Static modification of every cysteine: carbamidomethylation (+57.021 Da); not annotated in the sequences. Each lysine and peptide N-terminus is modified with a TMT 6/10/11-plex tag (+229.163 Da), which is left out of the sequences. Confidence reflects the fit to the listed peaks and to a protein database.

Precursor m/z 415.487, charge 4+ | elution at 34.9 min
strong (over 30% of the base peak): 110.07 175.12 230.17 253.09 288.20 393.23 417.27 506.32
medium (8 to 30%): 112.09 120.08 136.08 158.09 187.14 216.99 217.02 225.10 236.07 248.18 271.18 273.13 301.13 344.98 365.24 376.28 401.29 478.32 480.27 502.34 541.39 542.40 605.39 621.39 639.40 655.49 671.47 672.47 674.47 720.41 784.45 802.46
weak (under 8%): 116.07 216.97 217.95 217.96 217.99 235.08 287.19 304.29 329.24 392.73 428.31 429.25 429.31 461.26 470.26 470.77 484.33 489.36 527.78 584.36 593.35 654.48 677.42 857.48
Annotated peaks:
  110.07 immonium H
  112.09 immonium R-NH3
  136.08 immonium Y
  158.09 y1-NH3
  175.12 y1
  225.10 DH-CO internal
  230.17 cleaved tag
  253.09 DH internal
  271.18 y2-NH3
  273.13 HY-CO internal
  288.20 y2
  301.13 HY internal
  365.24 a1
  392.73 y6-H2O^2
  393.23 b1
  401.29 y3
  429.25 b5^2
  461.26 y7-H2O^2
  470.26 y7^2
  478.32 a2
  484.33 y4-H2O
  502.34 y4
  506.32 b2
  527.78 y8^2
  605.39 b3
  621.39 y5-H2O
  639.40 y5
  720.41 b4
  784.45 y6-H2O
  802.46 y6
  857.48 b5
Putative IDs:
  YLVDHYHTLLR (near certain)
Modifications: only the fixed ones
Matched intensity: 69%
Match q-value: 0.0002
Order not shown by the fragments: none

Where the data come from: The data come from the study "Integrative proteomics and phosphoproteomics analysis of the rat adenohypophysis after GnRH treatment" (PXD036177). Origin (species): Rattus norvegicus. The sample: material: adenohypophysis; multiplexed conditions: negative control and GnRH (gonadorelin) treated. The digesting enzyme was trypsin. Acquisition: HCD on Q Exactive HF.